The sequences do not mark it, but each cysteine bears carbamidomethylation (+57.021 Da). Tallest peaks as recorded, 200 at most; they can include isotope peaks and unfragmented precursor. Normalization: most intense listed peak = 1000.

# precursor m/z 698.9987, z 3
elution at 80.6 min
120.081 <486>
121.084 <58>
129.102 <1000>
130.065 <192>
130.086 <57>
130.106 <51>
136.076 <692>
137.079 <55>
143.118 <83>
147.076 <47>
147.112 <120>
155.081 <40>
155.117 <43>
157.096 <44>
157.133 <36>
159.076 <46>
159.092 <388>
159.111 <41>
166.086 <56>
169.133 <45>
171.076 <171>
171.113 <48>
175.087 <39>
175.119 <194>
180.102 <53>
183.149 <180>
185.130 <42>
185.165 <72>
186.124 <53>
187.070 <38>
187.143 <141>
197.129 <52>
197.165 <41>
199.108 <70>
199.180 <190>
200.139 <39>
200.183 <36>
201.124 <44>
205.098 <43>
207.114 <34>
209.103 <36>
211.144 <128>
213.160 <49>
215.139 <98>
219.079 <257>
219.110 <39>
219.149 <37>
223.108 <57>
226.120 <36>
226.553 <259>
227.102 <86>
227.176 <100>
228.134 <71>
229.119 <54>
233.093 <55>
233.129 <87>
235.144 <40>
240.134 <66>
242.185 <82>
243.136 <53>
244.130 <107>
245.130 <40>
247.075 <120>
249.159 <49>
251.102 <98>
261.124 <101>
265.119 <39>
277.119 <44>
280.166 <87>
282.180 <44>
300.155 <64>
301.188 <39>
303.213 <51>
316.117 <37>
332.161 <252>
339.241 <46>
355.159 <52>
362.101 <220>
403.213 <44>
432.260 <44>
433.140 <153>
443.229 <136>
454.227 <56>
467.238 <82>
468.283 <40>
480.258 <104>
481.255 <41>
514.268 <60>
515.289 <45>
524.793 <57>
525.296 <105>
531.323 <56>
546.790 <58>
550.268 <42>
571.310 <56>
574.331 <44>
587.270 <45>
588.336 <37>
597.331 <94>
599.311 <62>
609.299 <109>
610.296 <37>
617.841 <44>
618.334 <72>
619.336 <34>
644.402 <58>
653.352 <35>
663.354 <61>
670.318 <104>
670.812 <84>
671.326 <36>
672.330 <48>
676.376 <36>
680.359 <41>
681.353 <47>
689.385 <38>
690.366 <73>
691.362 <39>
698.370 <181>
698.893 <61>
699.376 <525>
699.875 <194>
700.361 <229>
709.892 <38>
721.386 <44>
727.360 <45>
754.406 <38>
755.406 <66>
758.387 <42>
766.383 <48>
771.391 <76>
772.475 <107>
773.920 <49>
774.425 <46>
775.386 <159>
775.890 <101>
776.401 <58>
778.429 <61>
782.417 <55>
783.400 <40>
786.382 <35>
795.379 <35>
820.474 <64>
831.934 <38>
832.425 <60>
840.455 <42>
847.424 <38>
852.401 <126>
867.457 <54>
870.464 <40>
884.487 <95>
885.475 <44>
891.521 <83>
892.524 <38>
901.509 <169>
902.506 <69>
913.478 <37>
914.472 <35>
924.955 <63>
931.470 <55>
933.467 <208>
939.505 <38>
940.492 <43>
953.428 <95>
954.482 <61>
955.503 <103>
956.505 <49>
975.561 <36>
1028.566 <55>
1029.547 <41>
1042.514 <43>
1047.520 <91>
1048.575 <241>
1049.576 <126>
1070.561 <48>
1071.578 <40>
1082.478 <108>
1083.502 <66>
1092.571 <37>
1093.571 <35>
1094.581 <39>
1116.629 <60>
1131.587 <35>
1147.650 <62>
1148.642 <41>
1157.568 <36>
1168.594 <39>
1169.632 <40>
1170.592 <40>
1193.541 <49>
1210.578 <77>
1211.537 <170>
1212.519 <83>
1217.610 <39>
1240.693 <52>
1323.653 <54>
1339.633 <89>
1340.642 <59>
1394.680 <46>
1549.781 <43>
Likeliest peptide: DMDALPIKEETGWEFASR (confident, 99%)
PTMs: none; Chemical formula: C92H139N23O31S; Calculated monoisotopic mass: 2093.9728 Da; Mass error: +0.7 ppm; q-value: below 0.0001; Observed mass: 2093.974 Da; Order not fixed by the main ion series: D1-M2, P6-I7, E10-T11, F15-S17
Labelled peaks:
175.119,y1+
480.258,y4+
609.299,y5+
795.379,y6+
852.401,y7+
1082.478,y9+
1211.537,y10+
1339.633,y11+
670.318,y11++
1549.781,y13+
775.386,y13++
831.934,y14++
867.457,y15++
924.955,y16++
247.075,b2+
362.101,b3+
433.140,b4+
766.383,y13-H2O++
219.079,a2+
282.180,int. ALP
300.155,int. DAL
339.241,int. PIK
468.283,int. PIKE
698.370,int. PIKEET
120.081,F immonium
159.092,W immonium
121.084,F immonium isotope
775.890,y13++ isotope
1340.642,y11+ isotope

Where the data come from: The sample was prepared from Fervidobacterium pennivorans DSM 9078. Recorded for this sample: strain: DSM 9078; genome: CP003260. The peptides result from digestion with trypsin. The spectra were recorded on Orbitrap Exploris 480.